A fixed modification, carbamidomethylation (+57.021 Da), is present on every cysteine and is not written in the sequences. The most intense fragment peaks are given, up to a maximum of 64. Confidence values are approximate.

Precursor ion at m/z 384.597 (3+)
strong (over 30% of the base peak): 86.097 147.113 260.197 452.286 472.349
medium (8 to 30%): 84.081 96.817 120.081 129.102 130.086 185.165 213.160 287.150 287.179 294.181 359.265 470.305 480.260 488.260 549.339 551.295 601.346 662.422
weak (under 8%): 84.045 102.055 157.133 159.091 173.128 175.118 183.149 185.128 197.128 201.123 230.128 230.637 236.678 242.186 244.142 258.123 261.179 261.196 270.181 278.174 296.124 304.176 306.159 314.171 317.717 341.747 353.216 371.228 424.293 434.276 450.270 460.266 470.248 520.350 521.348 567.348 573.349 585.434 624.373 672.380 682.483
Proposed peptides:
1) ELKVPILVIK [99%]
Formula: C56H102N12O13 | Theoretical neutral mass: 1150.7689 Da | Precursor neutral mass: 1150.769 Da | Order taken from the database: E1-K3
What each peak is: 84.045 = imm E-H2O, 84.081 = imm K-NH3, 86.097 = imm L/I, 102.055 = a1+, 129.102 = y1-H2O+, 130.086 = y1-NH3+, 147.113 = y1+, 185.165 = int(LV-CO), 197.128 = int(VP), 213.160 = int(LV), 236.678 = y4++, 242.186 = y2-H2O+, 260.197 = y2+, 341.747 = y6++, 353.216 = b3-H2O+, 359.265 = y3+, 371.228 = b3+, 452.286 = b4-H2O+, 472.349 = y4+, 549.339 = b5-H2O+, 567.348 = b5+, 585.434 = y5+, 662.422 = b6-H2O+, 682.483 = y6+
Probably mixed in: FRPSLAWFK, 3+, precursor 384.55. Ions: 294.181 = y2+, 304.176 = b2+, 480.260 = y3+, 488.260 = b4+, 551.295 = y4+, 601.346 = b5+, 672.380 = b6+

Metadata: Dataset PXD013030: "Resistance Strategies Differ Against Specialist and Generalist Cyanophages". Recorded for this sample: organism: Synechococcus; treatment: cyanophage infection. Digestion protease: trypsin. Run on Q Exactive, fragmented with HCD.